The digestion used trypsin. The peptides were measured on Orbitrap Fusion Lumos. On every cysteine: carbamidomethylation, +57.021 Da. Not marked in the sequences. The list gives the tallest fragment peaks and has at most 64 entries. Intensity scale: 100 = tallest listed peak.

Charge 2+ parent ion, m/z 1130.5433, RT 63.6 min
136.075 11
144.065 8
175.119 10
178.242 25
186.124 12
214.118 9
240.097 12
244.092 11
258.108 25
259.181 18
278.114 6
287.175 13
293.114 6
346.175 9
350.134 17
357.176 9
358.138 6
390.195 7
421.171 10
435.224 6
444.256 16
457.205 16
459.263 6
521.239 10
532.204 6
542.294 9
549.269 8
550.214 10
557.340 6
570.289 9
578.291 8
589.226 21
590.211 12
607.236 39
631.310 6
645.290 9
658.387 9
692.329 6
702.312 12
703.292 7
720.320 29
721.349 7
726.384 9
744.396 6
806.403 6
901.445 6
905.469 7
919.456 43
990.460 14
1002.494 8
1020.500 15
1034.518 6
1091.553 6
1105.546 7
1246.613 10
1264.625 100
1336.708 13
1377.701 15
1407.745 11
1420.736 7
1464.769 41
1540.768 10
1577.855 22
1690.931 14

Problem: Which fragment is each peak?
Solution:
390.20 → y4
521.24 → y5
721.35 → y7
919.46 → y9
1020.50 → y10
1264.63 → y12
1377.70 → y13
1540.77 → y14
144.07 → b1
258.11 → b2
421.17 → b3
550.21 → b4
607.24 → b5
720.32 → b6
901.45 → y9-18
1002.49 → y10-18
1246.61 → y12-18
240.10 → b2-18
532.20 → b4-18
589.23 → b5-18
590.21 → b5-17
702.31 → b6-18
703.29 → b6-17
692.33 → a6
244.09 → int DGA
278.11 → int NY
293.11 → int YE
346.18 → int PFT
350.13 → int YEG
459.26 → int IPFT
631.31 → int PFTPTS
645.29 → int PTSIMD
136.08 → Y immonium

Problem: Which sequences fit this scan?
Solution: (ac)-TNYEGLYIPFTPTSIMDGAK
Est. probability: 85%
Next best: none

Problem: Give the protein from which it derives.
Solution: Trypsin (CTM58_04345, A0A2M8TTV5), residues 849 to 868 (not unique: other genes encoding it, 11).

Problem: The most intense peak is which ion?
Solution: m/z 1264.625 is assigned as y12, that is, the last 12 residues (PFTPTSIMDGAK), charge 1+.

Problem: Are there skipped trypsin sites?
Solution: Zero missed sites.